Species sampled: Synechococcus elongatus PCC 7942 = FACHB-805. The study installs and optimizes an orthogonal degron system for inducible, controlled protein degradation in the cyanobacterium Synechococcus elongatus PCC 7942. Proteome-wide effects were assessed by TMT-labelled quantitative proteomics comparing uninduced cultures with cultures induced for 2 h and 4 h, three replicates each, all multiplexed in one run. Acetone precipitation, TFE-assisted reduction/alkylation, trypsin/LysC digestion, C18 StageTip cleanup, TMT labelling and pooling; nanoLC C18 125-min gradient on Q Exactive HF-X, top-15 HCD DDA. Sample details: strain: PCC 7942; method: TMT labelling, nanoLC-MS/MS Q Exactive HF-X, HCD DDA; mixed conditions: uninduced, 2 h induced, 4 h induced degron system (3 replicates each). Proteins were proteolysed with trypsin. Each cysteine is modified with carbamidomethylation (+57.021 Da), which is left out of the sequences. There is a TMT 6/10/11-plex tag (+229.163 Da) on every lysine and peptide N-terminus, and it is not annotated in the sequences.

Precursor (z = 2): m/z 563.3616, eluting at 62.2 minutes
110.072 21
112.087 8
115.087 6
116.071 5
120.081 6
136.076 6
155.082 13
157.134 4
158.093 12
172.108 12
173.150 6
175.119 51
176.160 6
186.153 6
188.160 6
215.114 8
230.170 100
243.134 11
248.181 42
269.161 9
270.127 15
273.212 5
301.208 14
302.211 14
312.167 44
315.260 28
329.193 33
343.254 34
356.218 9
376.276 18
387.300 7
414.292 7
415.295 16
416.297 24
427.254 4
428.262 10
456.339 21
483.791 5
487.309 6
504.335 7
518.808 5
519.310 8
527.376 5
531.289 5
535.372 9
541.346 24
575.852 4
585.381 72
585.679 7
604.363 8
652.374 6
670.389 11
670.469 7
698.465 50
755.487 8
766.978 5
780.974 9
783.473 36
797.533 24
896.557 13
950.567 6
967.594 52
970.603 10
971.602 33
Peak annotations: 175.119 (y1) | 329.193 (y3) | 428.262 (y4) | 541.346 (y5) | 670.389 (y6) | 783.473 (y7) | 343.254 (b1) | 456.339 (b2) | 585.381 (b3) | 698.465 (b4) | 797.533 (b5) | 158.093 (y1-NH3) | 215.114 (y2-NH3) | 312.167 (y3-NH3) | 652.374 (y6-H2O) | 315.260 (a1) | 670.469 (a4) | 155.082 (int(PG)) | 243.134 (int(LE)) | 356.218 (int(LEI)) | 112.087 (imm(R-NH3)) | 230.170 (whole tag)
Matches:
#1 ILEIVPGR, probability 99%
Modified residues: only the fixed ones; Mass error: -3.0 ppm; Matched intensity: 57%; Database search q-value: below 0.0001; Order not shown by the fragments: P6-G7